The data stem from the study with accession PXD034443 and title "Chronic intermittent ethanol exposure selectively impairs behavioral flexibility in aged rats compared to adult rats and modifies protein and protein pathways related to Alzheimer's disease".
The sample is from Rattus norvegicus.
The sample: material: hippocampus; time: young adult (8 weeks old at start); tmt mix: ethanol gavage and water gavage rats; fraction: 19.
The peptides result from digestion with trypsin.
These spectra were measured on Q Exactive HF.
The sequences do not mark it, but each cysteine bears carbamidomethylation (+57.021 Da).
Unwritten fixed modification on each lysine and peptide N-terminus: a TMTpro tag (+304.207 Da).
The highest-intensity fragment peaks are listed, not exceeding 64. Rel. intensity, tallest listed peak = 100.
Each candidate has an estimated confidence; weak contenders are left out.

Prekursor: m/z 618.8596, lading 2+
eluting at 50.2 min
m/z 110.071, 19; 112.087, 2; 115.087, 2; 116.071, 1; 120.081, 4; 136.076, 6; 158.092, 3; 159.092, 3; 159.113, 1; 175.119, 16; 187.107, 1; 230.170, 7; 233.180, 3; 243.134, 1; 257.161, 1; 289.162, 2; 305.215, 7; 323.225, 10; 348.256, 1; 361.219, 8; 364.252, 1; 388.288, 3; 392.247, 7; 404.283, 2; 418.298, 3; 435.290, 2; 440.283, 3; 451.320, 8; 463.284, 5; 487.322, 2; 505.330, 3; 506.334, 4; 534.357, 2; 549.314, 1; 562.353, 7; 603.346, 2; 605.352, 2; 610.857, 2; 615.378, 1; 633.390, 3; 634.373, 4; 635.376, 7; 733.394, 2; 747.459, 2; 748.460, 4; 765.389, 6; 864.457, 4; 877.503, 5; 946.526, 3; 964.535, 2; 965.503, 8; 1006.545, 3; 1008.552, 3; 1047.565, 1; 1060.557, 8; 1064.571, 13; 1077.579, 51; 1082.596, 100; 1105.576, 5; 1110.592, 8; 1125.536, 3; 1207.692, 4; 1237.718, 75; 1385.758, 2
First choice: SIELESVR
Confidence: 90%
Other possibilities: none close
Calculated mass: 1235.7046 Da
Matched intensity: 12%
Backbone bonds with an ion: 6 of 7
Protein: Neurofilament medium polypeptide (Nefm, P12839)
Measured neutral mass: 1235.705 Da
Fragment ions: imm R-NH3 at 112.09, y1-NH3 at 158.09, y1 at 175.12, y2-NH3 at 257.16, cleaved tag at 305.22, y3 at 361.22, a1 at 364.25, b1 at 392.25, b2-H2O at 487.32, b2 at 505.33, y5 at 603.35, b3 at 634.37, b4 at 747.46